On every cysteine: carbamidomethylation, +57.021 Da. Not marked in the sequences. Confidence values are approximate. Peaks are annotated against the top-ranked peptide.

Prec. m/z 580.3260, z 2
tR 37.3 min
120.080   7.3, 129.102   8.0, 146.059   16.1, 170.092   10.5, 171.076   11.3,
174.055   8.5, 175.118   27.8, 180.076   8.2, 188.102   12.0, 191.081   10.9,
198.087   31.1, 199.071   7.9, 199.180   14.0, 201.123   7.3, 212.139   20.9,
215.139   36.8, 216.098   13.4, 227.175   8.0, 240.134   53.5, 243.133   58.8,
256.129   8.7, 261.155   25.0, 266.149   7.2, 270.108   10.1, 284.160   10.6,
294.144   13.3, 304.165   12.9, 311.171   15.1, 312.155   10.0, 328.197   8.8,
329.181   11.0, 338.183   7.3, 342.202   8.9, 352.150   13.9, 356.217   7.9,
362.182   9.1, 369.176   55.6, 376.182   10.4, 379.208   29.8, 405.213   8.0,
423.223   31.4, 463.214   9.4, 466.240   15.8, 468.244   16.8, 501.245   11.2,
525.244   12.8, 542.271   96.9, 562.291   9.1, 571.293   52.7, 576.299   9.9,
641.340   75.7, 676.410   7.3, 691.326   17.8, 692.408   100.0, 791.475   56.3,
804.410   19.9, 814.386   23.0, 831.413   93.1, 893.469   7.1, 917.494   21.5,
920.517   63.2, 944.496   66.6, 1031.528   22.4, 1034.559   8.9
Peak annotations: 175.12: y1, 338.18: y2, 466.24: y3, 692.41: y5, 791.48: y6, 920.52: y7, 1034.56: y8, 240.13: b2, 369.18: b3, 468.24: b4, 352.15: b3-NH3, 212.14: a2, 342.20: int EVI, 405.21: int LQY
First choice: (+26)-VNEVILQYR
Estimated probability: 0.90
Mods: an acetaldehyde adduct on the N-terminus; Precursor mass error: -1.9 ppm; Explained intensity: 30%; Bonds covered: 7 of 8; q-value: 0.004; Measured neutral mass: 1158.637 Da; Order taken from the database: none

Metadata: Origin (species): Flavobacterium johnsoniae UW101. Sample details: strain: UW101; extract: SDS-PAGE gel bands, trypsin digest. The digesting enzyme was trypsin. Spectra from Orbitrap Fusion Lumos.